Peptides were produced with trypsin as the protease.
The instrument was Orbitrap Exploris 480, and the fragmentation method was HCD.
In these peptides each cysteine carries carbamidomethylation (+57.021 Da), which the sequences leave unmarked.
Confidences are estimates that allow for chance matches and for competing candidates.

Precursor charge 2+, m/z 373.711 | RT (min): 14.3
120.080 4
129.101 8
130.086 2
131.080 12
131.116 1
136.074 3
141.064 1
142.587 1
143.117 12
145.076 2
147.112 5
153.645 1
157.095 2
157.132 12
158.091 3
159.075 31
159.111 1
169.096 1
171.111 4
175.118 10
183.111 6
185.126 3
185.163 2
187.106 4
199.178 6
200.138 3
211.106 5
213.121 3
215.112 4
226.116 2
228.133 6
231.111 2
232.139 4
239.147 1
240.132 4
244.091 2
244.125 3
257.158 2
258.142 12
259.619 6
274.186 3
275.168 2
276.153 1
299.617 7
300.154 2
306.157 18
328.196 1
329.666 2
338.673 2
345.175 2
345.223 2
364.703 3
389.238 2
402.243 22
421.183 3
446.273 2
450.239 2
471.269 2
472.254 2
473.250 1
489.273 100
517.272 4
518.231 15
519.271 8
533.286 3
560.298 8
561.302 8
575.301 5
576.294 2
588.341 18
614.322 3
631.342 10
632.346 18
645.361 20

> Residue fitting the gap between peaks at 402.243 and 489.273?
They sit 87.030 apart, and that matches serine (S) (residue mass 87.032).

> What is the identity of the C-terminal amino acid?
R, arginine.

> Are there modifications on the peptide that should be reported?
None.

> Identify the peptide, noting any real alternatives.
TGVSGIGR [0.99]

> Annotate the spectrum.
internal-GV-CO (129.10); a(2) (131.08); b(2)-H2O (141.06); internal-GI-CO (143.12); internal-GV (157.10); y(1)-NH3 (158.09); b(2) (159.08); internal-VS-CO (159.11); internal-VS-H2O (169.10); internal-GI (171.11); y(1) (175.12); internal-VS (187.11); y(2)-NH3 (215.11); internal-GVS-H2O (226.12); internal-GIG (228.13); y(2) (232.14); b(3)-H2O (240.13); internal-GVS (244.13); b(3) (258.14); y(3)-NH3 (328.20); b(4) (345.18); y(3) (345.22); prec-H2O++ (364.70); y(4) (402.24); y(5) (489.27); y(6) (588.34); y(7) (645.36)

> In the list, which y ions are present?
y1, y2, y3, y4, y5, y6 and y7.

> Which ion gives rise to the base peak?
For m/z 489.273, the assignment is y(5): the last 5 residues (SGIGR), charge 1+.

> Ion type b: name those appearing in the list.
b2, b3 and b4.